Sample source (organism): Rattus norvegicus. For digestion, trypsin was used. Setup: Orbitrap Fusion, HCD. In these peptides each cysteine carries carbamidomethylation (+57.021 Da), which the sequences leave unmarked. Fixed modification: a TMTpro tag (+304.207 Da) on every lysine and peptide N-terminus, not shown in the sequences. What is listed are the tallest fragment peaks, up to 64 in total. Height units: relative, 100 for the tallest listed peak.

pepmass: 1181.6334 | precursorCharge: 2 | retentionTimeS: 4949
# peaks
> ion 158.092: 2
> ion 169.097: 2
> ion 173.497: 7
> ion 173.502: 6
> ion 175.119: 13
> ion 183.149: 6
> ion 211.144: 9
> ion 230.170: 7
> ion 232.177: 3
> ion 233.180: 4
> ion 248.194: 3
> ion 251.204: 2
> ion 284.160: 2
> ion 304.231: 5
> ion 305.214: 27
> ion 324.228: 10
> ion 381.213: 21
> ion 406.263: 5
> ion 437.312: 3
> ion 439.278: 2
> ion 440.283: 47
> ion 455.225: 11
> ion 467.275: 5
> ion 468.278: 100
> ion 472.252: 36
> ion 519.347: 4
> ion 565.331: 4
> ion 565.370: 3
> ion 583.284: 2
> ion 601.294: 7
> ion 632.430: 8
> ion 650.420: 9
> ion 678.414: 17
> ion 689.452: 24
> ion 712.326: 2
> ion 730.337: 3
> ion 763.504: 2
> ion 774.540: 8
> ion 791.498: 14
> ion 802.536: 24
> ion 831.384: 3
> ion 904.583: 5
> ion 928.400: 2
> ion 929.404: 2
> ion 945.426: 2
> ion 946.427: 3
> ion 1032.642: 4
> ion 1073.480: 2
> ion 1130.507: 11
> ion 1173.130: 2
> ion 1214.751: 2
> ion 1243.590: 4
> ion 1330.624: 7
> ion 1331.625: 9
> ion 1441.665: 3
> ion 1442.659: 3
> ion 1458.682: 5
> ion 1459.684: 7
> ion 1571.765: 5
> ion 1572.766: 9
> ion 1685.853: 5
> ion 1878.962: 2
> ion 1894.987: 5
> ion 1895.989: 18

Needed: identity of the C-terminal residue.
That is arginine (R).

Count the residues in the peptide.
The peptide has 18 residues.

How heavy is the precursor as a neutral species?
2361.252 Da, obtained as 2 × (m/z − 1.00728).

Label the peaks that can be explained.
y1 at 175.119, y4 at 472.252, y5 at 601.294, y6 at 730.337, y7 at 831.384, y8 at 945.426, y9 at 1073.480, y10 at 1130.507, y11 at 1243.590, y12 at 1330.624, y13 at 1458.682, y14 at 1571.765, y17 at 1894.987, b1 at 468.278, b2 at 565.331, b3 at 678.414, b4 at 791.498, b5 at 904.583, b6 at 1032.642, y1-NH3 at 158.092, y4-NH3 at 455.225, y5-H2O at 583.284, y6-H2O at 712.326, y8-NH3 at 928.400, y13-NH3 at 1441.665, b8-H2O at 1214.751, a1 at 440.283, a3 at 650.420, a4 at 763.504, PA internal at 169.097, PL-CO internal at 183.149, PL internal at 211.144, PLL internal at 324.228, PLLL internal at 437.312, PLLLQ internal at 565.370, tag ion at 305.214, y8-NH3+i at 929.404, y12+i at 1331.625, y13-NH3+i at 1442.659, y13+i at 1459.684, y14+i at 1572.766

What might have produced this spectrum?
YPLLLQSIGQNTEEPAER [secure, 99%]

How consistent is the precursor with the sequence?
Theoretical m/z = 1181.6323, thus error = +0.9 ppm.

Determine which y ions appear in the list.
y1, y4, y5, y6, y7, y8, y9, y10, y11, y12, y13, y14 and y17.